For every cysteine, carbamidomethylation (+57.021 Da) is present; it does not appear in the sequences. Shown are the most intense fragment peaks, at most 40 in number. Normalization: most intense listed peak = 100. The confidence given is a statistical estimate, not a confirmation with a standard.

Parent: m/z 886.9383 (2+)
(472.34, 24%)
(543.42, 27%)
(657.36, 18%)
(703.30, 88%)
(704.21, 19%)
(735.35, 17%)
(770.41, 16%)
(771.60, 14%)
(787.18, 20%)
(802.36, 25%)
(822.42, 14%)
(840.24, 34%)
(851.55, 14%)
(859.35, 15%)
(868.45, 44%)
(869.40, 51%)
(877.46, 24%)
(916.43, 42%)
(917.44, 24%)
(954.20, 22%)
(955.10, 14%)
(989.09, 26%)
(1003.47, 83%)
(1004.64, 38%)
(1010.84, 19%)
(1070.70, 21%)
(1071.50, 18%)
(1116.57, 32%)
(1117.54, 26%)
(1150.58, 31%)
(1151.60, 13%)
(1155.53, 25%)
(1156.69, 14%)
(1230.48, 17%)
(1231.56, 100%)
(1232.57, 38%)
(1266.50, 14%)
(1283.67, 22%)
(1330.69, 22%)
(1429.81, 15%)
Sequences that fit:
1. ISNQVDLSNVCAQYR[+6.0201] (confidence 0.99)
Formula: C67[13C]6H119N23O26S; Calculated monoisotopic mass: 1771.8619 Da; Matched intensity: 64%; Bond coverage: 11 of 14; From protein: Nuclear pore complex protein Nup155 (NUP155, O75694)
Assigned peaks:
* 472.34 = y3
* 543.42 = y4
* 703.30 = y5
* 802.36 = y6
* 916.43 = y7
* 1003.47 = y8
* 1116.57 = y9
* 1231.56 = y10
* 1330.69 = y11
* 787.18 = y13^2
* 657.36 = b6
* 770.41 = b7
* 1070.70 = b10
* 1230.48 = b11
* 1429.81 = b13
* 1283.67 = b12-H2O
* 704.21 = y5 13C
* 917.44 = y7 13C
* 1004.64 = y8 13C
* 1071.50 = b10 13C
* 1117.54 = y9 13C
* 1232.57 = y10 13C

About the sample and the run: The specimen is from Homo sapiens. Sample details: strain: Flp-In T-REx 293; material: cells; time: 3 h induction. Protein cleavage by trypsin. Instrument: LTQ Orbitrap Elite. Expect fragment mass errors of up to 0.5 m/z.